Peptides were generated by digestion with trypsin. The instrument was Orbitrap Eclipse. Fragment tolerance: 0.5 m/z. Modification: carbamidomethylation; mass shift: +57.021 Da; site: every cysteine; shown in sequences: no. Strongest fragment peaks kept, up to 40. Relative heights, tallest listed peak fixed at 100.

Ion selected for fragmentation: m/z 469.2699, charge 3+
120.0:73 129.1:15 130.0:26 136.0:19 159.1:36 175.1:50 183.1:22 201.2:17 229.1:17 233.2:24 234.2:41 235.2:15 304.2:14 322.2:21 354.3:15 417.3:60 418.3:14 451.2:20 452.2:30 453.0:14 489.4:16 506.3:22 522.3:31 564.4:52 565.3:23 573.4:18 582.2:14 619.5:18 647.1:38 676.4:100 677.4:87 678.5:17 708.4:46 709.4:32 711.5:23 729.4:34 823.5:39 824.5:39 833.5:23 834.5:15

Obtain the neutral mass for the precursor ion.
The calculation (m/z − 1.00728) × 3 returns 1404.788 Da.

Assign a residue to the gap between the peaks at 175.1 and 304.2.
A difference of 129.1 is observed; it matches glutamate (E), residue mass 129.0.

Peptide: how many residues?
The peptide has 12 residues.

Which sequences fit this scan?
LFRPAGSLFLER (99%)

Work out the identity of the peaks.
  677.4 y5
  120.0 immonium F
  417.3 y3 or b3
  564.4 y4
  175.1 y1
  647.1 y11 2+
  729.4 b7
  233.2 a2
  565.3 y4 isotope
  711.5 b7-H2O
  573.4 y10 2+
  678.5 y5 isotope
  304.2 y2

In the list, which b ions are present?
b7.

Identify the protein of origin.
B-box zinc finger domain-containing protein (TGME49_242320, A0A125YZK2), residues 776 to 787.

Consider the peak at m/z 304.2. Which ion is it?
m/z 304.2 represents y2, namely the last 2 residues (ER), charge 1+.